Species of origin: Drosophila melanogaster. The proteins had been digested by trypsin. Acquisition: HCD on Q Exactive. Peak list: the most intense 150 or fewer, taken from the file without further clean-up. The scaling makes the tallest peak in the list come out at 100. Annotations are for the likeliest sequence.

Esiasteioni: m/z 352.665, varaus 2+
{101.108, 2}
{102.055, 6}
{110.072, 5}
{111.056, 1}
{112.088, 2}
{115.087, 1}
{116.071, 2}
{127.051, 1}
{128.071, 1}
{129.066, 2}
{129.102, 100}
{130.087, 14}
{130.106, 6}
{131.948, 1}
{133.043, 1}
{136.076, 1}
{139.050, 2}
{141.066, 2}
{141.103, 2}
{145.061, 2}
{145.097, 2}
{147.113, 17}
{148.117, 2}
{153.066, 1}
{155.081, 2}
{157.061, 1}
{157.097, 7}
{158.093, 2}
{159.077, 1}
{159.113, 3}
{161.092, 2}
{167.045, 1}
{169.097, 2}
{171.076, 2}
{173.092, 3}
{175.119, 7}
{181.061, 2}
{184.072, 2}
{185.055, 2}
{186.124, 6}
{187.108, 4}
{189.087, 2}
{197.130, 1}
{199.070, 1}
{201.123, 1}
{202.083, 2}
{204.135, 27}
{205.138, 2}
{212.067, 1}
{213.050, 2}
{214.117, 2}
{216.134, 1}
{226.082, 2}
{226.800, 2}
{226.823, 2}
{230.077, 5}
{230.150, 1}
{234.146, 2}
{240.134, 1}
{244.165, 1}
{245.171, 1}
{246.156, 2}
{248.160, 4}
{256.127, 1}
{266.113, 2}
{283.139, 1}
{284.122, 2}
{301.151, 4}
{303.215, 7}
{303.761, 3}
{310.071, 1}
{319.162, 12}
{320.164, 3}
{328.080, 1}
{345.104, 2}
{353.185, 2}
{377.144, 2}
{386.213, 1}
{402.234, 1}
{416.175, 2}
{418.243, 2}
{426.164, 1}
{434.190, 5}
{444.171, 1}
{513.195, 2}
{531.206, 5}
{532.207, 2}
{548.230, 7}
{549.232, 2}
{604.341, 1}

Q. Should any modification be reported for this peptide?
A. No, there is none to report.

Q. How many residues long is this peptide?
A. Its length is 7 residues.

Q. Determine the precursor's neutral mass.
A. With 1.00728 as the proton mass, (m/z − 1.00728) × 2 = 703.315 Da.

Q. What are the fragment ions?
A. {"147.113": "y1+ +K", "204.135": "y2+ +G", "319.162": "y3+ +D", "434.190": "y4+ +D", "548.230": "y5+ +N", "157.097": "b2+ +GV", "130.087": "y1-NH3+", "186.124": "y2-H2O+", "187.108": "y2-NH3+", "301.151": "y3-H2O+", "416.175": "y4-H2O+", "531.206": "y5-NH3+", "129.102": "a2+", "202.083": "int ND-CO", "214.117": "int VN", "230.077": "int ND", "345.104": "int NDD", "444.171": "int VNDD", "101.108": "Imm-K", "130.106": "a2+ isotope", "148.117": "y1+ isotope", "205.138": "y2+ isotope", "320.164": "y3+ isotope", "532.207": "y5-NH3+ isotope", "549.232": "y5+ isotope"}

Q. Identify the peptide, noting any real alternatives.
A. GVNDDGK (prob. 98%)

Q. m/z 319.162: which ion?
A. m/z 319.162 is labelled y3+, which refers to the last 3 residues (DGK), charge 1+.

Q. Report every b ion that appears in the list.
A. b2.